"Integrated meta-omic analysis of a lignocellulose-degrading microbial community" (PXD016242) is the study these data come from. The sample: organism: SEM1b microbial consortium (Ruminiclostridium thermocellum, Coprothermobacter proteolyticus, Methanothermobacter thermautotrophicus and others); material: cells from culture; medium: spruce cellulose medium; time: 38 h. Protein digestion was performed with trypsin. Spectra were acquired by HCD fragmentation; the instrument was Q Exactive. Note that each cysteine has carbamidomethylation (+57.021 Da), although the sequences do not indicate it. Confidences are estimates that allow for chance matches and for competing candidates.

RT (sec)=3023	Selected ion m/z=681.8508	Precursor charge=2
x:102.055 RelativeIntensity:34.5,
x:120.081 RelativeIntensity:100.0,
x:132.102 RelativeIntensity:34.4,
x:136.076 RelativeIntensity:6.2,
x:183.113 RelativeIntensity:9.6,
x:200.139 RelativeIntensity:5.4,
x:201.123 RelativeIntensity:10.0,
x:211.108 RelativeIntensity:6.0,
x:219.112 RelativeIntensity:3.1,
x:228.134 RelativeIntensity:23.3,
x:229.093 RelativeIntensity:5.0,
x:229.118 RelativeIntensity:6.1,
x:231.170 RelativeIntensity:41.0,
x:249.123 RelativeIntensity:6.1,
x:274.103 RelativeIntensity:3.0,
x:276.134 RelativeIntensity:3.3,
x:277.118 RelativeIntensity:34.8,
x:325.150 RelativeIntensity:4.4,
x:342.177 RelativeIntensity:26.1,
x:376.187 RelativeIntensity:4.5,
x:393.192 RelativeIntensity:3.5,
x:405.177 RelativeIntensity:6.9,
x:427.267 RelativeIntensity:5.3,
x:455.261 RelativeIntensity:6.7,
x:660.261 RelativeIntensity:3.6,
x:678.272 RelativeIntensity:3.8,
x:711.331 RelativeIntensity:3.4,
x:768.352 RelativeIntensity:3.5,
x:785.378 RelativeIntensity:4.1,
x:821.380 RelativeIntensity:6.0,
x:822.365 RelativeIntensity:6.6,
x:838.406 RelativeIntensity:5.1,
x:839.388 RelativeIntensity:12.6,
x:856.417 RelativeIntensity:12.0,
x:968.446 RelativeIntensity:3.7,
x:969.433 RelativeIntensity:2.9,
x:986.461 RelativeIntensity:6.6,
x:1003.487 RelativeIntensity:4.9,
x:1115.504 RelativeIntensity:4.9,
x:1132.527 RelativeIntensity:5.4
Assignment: LNNLGSEGAFEVL
Reliability: 98%
Alternatives: none close
PTMs: none
Chemical formula: C60H95N15O21
Calculated monoisotopic mass: 1361.6827 Da
Precursor error: +3.2 ppm
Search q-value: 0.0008
Protein match: Aminotransferase (COPRO5265_1194, B5Y9Q5)
Organism: Coprothermobacter proteolyticus
Specificity: one end was not made by the enzyme
Fragment annotation: 120.08 = Imm-F, 231.17 = y2, 277.12 = int FE, 102.06 = Imm-E, 132.10 = y1, 342.18 = b3, 228.13 = b2, 839.39 = b9-NH3, 856.42 = b9, 201.12 = int EV-CO, 405.18 = int EGAF, 455.26 = b4, 986.46 = b10-NH3, 249.12 = int FE-CO, 229.12 = int EV, 211.11 = b2-NH3, 1132.53 = b11, 200.14 = a2, 427.27 = a4, 838.41 = b9-H2O, 229.09 = int NN, 1003.49 = b10, 1115.50 = b11-NH3, 376.19 = int FEV, 325.15 = b3-NH3, 785.38 = b8, 768.35 = b8-NH3, 711.33 = b7-NH3, 276.13 = int GAF, 219.11 = int AF, 274.10 = int GSE